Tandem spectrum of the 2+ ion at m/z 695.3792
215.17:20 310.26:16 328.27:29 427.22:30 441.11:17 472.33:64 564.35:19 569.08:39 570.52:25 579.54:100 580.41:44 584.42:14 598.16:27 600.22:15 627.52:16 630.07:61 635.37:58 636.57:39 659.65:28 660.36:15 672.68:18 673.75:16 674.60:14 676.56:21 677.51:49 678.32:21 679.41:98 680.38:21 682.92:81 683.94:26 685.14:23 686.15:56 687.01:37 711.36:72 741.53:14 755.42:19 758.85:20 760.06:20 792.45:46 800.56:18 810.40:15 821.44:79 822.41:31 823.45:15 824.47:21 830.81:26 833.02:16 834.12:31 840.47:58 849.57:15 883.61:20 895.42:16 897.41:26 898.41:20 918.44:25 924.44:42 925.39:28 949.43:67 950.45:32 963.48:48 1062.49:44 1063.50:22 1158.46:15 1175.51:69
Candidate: HFPIAILGNPDPV (confidence 0.99)
Mods: none
Molecular formula: C66H100N16O17
Precursor mass error: -1.0 ppm
Share of listed intensity explained: 25%
Cleavages seen: 7 of 12
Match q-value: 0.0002
Assignments:
- y2, 215.17
- y4, 427.22
- y6, 598.16
- b6, 679.41
- b6 isotope, 680.38
- prec-H2O++, 686.15
- y7, 711.36
- b7, 792.45
- y8, 824.47
- b8, 849.57
- y9, 895.42
- b9, 963.48
- b11, 1175.51

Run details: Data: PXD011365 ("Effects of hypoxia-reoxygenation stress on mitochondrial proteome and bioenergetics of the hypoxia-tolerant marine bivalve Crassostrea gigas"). The sample comes from Magallana gigas. Sample details: material: gill mitochondria; extract: phosphoprotein-enriched mitochondrial proteins. Peptides were produced with trypsin as the protease. Fragment tolerance: 0.5 m/z.